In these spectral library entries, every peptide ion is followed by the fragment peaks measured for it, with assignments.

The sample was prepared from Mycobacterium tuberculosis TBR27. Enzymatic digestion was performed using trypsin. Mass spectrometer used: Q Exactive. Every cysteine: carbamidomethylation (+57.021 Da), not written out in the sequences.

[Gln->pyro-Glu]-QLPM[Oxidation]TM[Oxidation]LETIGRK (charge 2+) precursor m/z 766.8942
(129.102, 5) = y1-H2O;(153.102, 7);(175.119, 6);
(181.097, 12);(197.129, 5) = a2;(201.123, 4);
(216.098, 9);(232.140, 8);(245.095, 35);
(249.091, 4);(282.145, 6);(282.181, 5);
(303.213, 4) = y2;(318.148, 4);(322.177, 10) = b3;
(325.186, 6);(328.133, 8) = internal PM[Oxidation]T-H2O;(343.199, 4);
(346.142, 14) = internal PM[Oxidation]T;(360.235, 31) = y3;(411.170, 6);
(429.180, 5);(446.271, 4);(473.320, 10) = y4;
(475.168, 7);(493.179, 7) = internal PM[Oxidation]TM[Oxidation];(500.794, 5) = y9-CH4SO^2;
(523.788, 6) = y9-H2O^2;(532.791, 6) = y9^2;(545.762, 5);
(547.927, 5);(549.783, 6);(558.787, 7);
(574.371, 35) = y5;(581.781, 5);(590.843, 30);
(613.831, 20);(622.836, 100) = y11-CH4SO^2;(635.288, 6);
(645.831, 13) = y11-H2O^2;(654.835, 56) = y11^2;(671.307, 4);
(688.395, 4);(694.394, 4);(699.283, 5) = b6-H2O;
(702.896, 25);(703.404, 50) = y6;(704.416, 11) = y6 iso1;
(717.298, 4) = b6;(725.885, 5);(726.403, 6);
(734.894, 48) = p-CH4SO^2;(735.398, 50) = p-CH4SO^2 iso1;(816.492, 26) = y7;
(854.440, 5);(899.527, 13) = y8-CH4SO;(963.529, 11) = y8;
(982.568, 4);(1000.575, 22) = y9-CH4SO;(1064.576, 20) = y9;
(1083.612, 4);(1090.517, 18);(1092.529, 7);
(1147.605, 5) = y10-CH4SO
Estimated confidence: very strong, 99%

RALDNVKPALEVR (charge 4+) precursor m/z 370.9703
(129.102, 32);(141.102, 21) = internal PA-CO;(142.097, 4);
(155.118, 6);(157.108, 5) = y1-H2O;(158.092, 17) = y1-NH3;
(169.097, 27) = internal PA;(175.119, 52) = y1;(183.112, 13);
(186.124, 7);(193.113, 7) = y3-H2O^2;(200.151, 7) = a2;
(201.123, 7);(211.120, 4) = b2-NH3;(228.146, 26) = b2;
(230.077, 4) = internal DN;(239.150, 3);(257.161, 8) = y2-NH3;
(274.187, 100) = y2;(279.182, 6);(282.181, 7) = internal PAL;
(285.010, 14);(297.192, 17) = internal KPA;(313.234, 17) = a3;
(325.187, 5);(341.230, 24) = b3;(342.706, 8) = y6^2;
(355.070, 14);(358.257, 3);(365.255, 3);
(368.191, 8);(384.272, 3);(385.219, 37) = y3-H2O;
(403.230, 82) = y3;(406.752, 5) = y7^2;(410.276, 4) = internal KPAL;
(425.749, 6);(435.254, 3);(439.235, 6);
(447.763, 11) = b8^2;(456.256, 47) = b4;(469.283, 8);
(474.767, 4) = b9-NH3^2;(483.279, 25) = b9^2;(516.314, 11) = y4;
(553.272, 6) = b5-NH3;(570.299, 27) = b5;(587.350, 10) = y5;
(641.372, 26) = a6;(651.355, 3) = b6-H2O;(652.343, 11) = b6-NH3;
(653.356, 4) = b6-NH3 iso1;(666.393, 11) = y6-H2O;(668.386, 6);
(669.368, 43) = b6;(684.404, 38) = y6;(686.394, 54);
(780.434, 7) = b7-NH3;(781.427, 3) = b7-NH3 iso1;(797.462, 17) = b7;
(840.504, 6);(851.476, 3);(868.499, 15);
(911.557, 3)
Estimated confidence: very strong, 99%

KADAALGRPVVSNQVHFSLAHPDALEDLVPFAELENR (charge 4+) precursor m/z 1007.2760
(129.102, 4);(175.119, 2) = y1;(213.086, 2) = internal PD;
(217.133, 5) = internal PF-CO;(245.128, 4) = internal PF;(284.123, 4) = internal PDA;
(289.161, 5) = y2;(315.165, 2) = b3;(316.166, 3) = internal PFA;
(397.207, 2) = internal PDAL;(418.204, 2) = y3;(445.207, 2) = internal PFAE;
(488.248, 18) = y8^2;(526.250, 2) = internal PDALE;(531.287, 5) = y4;
(641.275, 7) = internal PDALED;(660.331, 4) = y5;(667.312, 2);
(704.388, 4) = b14^2;(724.402, 2);(731.367, 13) = y6;
(753.918, 6) = b15^2;(804.424, 8) = b23^3;(808.456, 2);
(822.447, 6) = b16^2;(828.105, 7) = b24^3;(856.467, 3);
(865.798, 6) = b25^3;(878.435, 8) = y7;(895.989, 4) = b17^2;
(908.809, 5) = b26^3;(941.164, 2);(941.485, 5);
(947.158, 45) = b27^3;(948.462, 6);(958.460, 2) = y8-NH3;
(970.186, 2);(975.489, 100) = y8;(975.846, 9);
(976.192, 6);(979.178, 2);(984.853, 11) = b28^3;
(985.183, 22) = b28^3 iso1;(996.034, 3) = b19^2;(1017.883, 4);
(1018.534, 5);(1031.566, 8) = b20^2;(1074.558, 9) = y9;
(1086.088, 4);(1100.091, 15) = b21^2;(1187.642, 4) = y10;
(1206.130, 2) = b23^2;(1242.155, 2);(1300.672, 2);
(1302.667, 5) = y11;(1420.218, 4) = b27^2;(1431.718, 4) = y12;
(1476.765, 5) = b28^2;(1478.243, 2);(1506.849, 3) = b15;
(1507.829, 2) = b15 iso1;(1526.307, 5) = b29^2;(1526.803, 11) = b29^2 iso1;
(1827.912, 3) = y16
Estimated confidence: very strong, 99%

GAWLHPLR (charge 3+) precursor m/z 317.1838
(120.081, 3);(129.066, 11) = b2;(130.065, 8);
(132.081, 9);(144.081, 3);(158.093, 3) = y1-NH3;
(159.092, 37) = immonium W;(166.061, 7);(170.060, 11);
(175.119, 36) = y1;(178.134, 3);(183.149, 6) = internal PL-CO;
(187.087, 9);(193.132, 9) = y3^2;(196.607, 2);
(200.143, 9);(211.145, 4) = internal PL;(222.103, 2);
(223.156, 7) = internal LH-CO;(227.155, 4);(228.170, 2);
(230.129, 4) = internal AW-CO;(234.123, 10);(235.119, 5) = internal HP;
(251.150, 19) = internal LH;(252.655, 3);(255.149, 20);
(258.124, 3) = internal AW;(260.152, 2);(261.134, 2);
(261.661, 26) = y4^2;(268.822, 3);(271.176, 3) = y2-NH3;
(272.175, 24);(283.144, 2) = b5^2;(288.149, 2);
(288.203, 10) = y2;(298.188, 2);(330.192, 6);
(337.192, 4);(348.202, 2) = internal LHP;(364.213, 2);
(367.246, 5) = y3-H2O;(368.228, 9) = y3-NH3;(385.256, 100) = y3;
(388.732, 2);(392.210, 4);(393.239, 1);
(402.729, 17) = y6-NH3^2;(407.223, 3);(411.243, 2) = y6^2;
(419.220, 4);(420.208, 3);(435.217, 3);
(437.228, 9) = internal WLH;(444.271, 1);(487.279, 2);
(504.307, 3) = y4-H2O;(505.292, 3) = y4-NH3;(522.314, 39) = y4;
(536.267, 2);(564.259, 4);(602.348, 1);
(635.398, 15) = y5
Estimated confidence: very strong, 99%

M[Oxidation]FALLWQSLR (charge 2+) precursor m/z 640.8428
(120.081, 13) = immonium F;(157.133, 28) = internal AL-CO;(158.095, 7);
(159.092, 7) = immonium W;(175.086, 7);(175.119, 25) = y1;
(185.128, 18) = internal AL;(186.089, 7);(199.180, 12) = internal LL-CO;
(201.123, 5) = internal SL;(203.118, 29);(211.144, 8);
(227.175, 6) = internal LL;(228.134, 5);(229.098, 10);
(231.113, 18) = b2-CH4SO;(232.139, 3);(258.109, 5);
(267.116, 69) = a2;(271.175, 3) = y2-NH3;(274.118, 15);
(284.139, 7);(288.203, 5) = y2;(295.111, 74) = b2;
(299.172, 9);(302.150, 28) = b3-CH4SO;(315.143, 3) = internal WQ;
(324.226, 7);(342.181, 5);(348.136, 3) = b3-H2O;
(366.148, 100) = b3;(369.198, 5);(375.235, 17) = y3;
(415.233, 7) = b4-CH4SO;(479.233, 13) = b4;(486.270, 5) = y4-NH3;
(503.294, 26) = y4;(519.256, 7);(528.318, 3) = b5-CH4SO;
(556.285, 8);(564.319, 5);(572.321, 9);
(608.844, 3) = p-CH4SO^2;(609.346, 6);(617.336, 8);
(645.303, 5);(655.326, 3);(672.351, 5) = y5-NH3;
(685.333, 5);(689.372, 98) = y5;(730.419, 6);
(785.427, 3) = y6-NH3;(798.422, 7);(802.456, 76) = y6;
(843.509, 5);(845.426, 3);(915.540, 82) = y7;
(927.454, 7);(946.468, 8);(986.577, 69) = y8;
(1017.508, 6);(1055.509, 10);(1133.652, 9) = y9;
(1143.627, 19)
Estimated confidence: very strong, 99%